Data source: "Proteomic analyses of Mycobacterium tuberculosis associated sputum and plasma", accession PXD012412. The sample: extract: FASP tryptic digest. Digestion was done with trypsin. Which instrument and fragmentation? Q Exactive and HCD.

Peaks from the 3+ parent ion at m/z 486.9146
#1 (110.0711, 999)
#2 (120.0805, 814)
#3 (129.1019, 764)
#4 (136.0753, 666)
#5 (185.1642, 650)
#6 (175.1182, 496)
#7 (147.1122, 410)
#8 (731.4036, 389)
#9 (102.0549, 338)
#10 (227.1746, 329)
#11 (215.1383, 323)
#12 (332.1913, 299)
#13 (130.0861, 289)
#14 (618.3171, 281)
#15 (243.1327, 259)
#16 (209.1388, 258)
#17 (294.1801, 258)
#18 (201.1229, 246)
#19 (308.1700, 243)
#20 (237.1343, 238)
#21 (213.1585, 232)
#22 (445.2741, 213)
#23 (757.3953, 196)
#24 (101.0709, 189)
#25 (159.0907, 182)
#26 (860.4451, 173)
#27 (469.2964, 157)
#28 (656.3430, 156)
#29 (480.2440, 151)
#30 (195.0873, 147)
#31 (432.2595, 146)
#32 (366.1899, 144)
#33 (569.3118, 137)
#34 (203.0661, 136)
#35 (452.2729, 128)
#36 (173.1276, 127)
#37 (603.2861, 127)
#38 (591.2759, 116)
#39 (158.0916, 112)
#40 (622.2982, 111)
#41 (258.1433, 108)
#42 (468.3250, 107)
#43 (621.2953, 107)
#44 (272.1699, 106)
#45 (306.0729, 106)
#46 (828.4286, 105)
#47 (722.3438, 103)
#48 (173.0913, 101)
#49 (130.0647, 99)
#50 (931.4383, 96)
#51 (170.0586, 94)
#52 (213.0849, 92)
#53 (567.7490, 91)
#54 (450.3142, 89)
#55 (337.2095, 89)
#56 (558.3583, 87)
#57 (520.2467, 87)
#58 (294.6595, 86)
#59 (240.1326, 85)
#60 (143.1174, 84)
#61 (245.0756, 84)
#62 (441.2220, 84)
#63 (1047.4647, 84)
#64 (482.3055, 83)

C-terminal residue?
Arginine (R).

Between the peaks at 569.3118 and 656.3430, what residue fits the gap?
The two peaks differ by 87.0312; this matches serine (S), residue mass 87.0320.

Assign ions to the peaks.
110.0711 = immonium H; 158.0916 = y1-NH3; 175.1182 = y1; 185.1642 = a2; 213.1585 = b2; 240.1326 = internal-GSL-H2O; 258.1433 = internal-GSL; 306.0729 = internal-SDC; 432.2595 = y4; 569.3118 = y5; 656.3430 = y6; 757.3953 = y7; 828.4286 = y8; 931.4383 = y9

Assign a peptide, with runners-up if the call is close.
LVLSDCATSHGSLR (0.99)

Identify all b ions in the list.
b2.

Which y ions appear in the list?
y1, y4, y5, y6, y7, y8 and y9.

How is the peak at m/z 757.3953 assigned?
m/z 757.3953 is labelled y7, which refers to the last 7 residues (TSHGSLR), charge 1+.